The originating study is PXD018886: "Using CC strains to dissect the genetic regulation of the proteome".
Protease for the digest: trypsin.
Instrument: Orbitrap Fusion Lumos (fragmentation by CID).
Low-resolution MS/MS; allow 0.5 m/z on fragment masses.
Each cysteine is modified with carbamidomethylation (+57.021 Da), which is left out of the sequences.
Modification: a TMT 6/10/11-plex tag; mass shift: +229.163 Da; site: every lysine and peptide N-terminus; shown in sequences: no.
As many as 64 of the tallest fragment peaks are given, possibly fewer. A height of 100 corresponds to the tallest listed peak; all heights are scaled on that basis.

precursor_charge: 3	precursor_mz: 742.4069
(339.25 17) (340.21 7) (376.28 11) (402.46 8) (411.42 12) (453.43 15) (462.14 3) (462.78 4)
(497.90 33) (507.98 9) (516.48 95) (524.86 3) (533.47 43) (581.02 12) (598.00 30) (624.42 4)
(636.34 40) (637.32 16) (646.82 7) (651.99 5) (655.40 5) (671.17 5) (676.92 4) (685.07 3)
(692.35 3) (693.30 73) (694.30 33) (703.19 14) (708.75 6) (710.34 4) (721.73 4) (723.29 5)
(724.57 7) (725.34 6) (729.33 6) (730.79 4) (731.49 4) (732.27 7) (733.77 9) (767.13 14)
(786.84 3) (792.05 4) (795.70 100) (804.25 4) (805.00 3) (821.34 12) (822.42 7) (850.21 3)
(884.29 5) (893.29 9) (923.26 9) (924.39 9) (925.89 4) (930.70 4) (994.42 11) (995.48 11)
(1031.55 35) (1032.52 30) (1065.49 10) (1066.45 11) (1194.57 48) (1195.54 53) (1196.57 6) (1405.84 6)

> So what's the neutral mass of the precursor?
The m/z less the proton mass (1.00728), all multiplied by 3, is 2224.199 Da.

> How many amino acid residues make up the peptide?
Residues: 16.

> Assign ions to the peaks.
y1+ 376.28; y5++ 411.42; b7++ 497.90; y7++ 516.48; b8++ 533.47; y8++ 581.02; b9++ 598.00; y3+ 636.34; y3+ isotope 637.32; y10++ 651.99; y4+ 693.30; y4+ isotope 694.30; b11++ 703.19; b4+ 723.29; b12++ 767.13; b13++ 795.70; y5+ 821.34; y5+ isotope 822.42; b7+ 994.42; y7+ 1031.55; b8+ 1065.49; b9+ 1194.57

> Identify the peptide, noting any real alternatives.
QMSFSLAAEPIQGPYK (firm)